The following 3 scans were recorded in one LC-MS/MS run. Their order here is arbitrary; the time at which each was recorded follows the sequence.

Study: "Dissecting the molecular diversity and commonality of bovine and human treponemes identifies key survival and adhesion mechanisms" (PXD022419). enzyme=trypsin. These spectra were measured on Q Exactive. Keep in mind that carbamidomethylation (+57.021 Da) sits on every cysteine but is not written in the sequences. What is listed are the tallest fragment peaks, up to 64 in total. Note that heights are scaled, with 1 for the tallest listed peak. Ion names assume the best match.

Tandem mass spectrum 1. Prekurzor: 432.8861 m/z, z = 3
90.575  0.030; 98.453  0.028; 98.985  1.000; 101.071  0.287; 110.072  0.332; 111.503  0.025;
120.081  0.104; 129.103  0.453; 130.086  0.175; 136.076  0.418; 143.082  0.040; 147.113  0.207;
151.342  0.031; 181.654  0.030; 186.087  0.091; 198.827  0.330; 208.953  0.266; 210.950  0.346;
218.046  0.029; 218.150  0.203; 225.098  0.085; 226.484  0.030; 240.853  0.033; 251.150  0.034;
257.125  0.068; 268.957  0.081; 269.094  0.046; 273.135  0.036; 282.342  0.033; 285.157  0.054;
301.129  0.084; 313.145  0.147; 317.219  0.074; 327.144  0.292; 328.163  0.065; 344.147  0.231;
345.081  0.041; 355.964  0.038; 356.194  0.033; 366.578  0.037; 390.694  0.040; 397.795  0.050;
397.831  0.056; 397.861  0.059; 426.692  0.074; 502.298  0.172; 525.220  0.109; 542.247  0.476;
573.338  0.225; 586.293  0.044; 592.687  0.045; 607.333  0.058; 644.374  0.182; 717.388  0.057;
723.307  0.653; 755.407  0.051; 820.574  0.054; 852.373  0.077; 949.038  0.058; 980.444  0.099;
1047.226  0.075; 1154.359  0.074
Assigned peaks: y1 (147.113), y2 (218.150), y3 (317.219), y5 (502.298), y6 (573.338), y7 (644.374), b2 (225.098), b4 (525.220), b5(2+) (327.144), b8 (852.373), b8(2+) (426.692), b9 (980.444), y1-18 (129.103), y1-17 (130.086), y8-17 (755.407), b3-18 (344.147), internal-AGQ (257.125), internal-GQV (285.157), internal-QAAG (328.163), internal-AGQV (356.194), imm. Q (101.071), imm. H (110.072), imm. Y (136.076)
Peptide: SHHYQAAGQVAK [99%]
Retention time: 14.4 min

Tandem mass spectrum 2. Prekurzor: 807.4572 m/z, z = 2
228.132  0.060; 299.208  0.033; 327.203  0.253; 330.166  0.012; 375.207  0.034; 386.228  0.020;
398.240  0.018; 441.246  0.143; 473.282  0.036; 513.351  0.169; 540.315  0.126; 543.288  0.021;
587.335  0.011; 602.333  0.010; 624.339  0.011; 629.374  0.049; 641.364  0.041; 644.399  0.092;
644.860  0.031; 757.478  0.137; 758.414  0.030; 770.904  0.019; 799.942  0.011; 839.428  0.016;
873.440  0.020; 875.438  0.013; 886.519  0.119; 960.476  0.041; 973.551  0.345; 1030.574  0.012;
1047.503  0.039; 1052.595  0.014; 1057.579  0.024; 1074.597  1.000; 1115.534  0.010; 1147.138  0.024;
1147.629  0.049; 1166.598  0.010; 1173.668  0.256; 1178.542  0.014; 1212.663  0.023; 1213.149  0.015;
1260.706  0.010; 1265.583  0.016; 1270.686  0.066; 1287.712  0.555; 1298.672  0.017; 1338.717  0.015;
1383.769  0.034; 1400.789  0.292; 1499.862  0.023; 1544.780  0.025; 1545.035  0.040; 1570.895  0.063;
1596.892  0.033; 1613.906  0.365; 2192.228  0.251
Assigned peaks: y4 (513.351), y6 (757.478), y7 (886.519), y8 (973.551), y9 (1074.597), y10 (1173.668), y10(2+) (587.335), y11 (1287.712), y12 (1400.789), y13 (1499.862), b3 (327.203), b4 (441.246), b5 (540.315), b6 (641.364), y9-17 (1057.579), y11-17 (1270.686), y12-17 (1383.769), b6-17 (624.339), b8-18 (839.428), a3 (299.208), prec (1613.906), internal-IN (228.132), internal-SEI (330.166)
Peptide: [+43.0058]-AVINVTSEIMPLKR [90%]
Retention time: 66.5 min

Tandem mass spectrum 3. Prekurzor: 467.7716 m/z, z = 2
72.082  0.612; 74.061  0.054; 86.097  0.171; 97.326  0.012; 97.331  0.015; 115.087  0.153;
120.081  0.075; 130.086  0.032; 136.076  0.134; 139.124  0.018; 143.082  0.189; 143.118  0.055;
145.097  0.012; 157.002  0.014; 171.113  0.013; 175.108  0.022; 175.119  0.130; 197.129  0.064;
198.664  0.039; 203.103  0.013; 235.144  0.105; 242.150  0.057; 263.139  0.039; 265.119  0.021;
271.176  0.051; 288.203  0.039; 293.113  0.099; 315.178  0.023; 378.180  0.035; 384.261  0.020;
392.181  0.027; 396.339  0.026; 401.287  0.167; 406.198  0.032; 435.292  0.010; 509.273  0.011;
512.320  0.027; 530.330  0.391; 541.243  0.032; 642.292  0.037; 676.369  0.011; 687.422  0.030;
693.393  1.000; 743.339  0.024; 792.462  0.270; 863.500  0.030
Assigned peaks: y1 (175.119), y2 (288.203), y3 (401.287), y4 (530.330), y5 (693.393), y6 (792.462), y7 (863.500), b2 (143.082), b3 (242.150), y2-17 (271.176), y3-17 (384.261), y4-18 (512.320), y5-17 (676.369), a2 (115.087), internal-AV-28 (143.118), internal-AV (171.113), internal-VY-28 (235.144), internal-VY (263.139), internal-YE-28 (265.119), internal-YE (293.113), internal-VYE (392.181), internal-YEI (406.198), imm. V (72.082), imm. L/I (86.097), imm. Y (136.076)
Peptide: AAVYEILR [99%]
Retention time: 46.3 min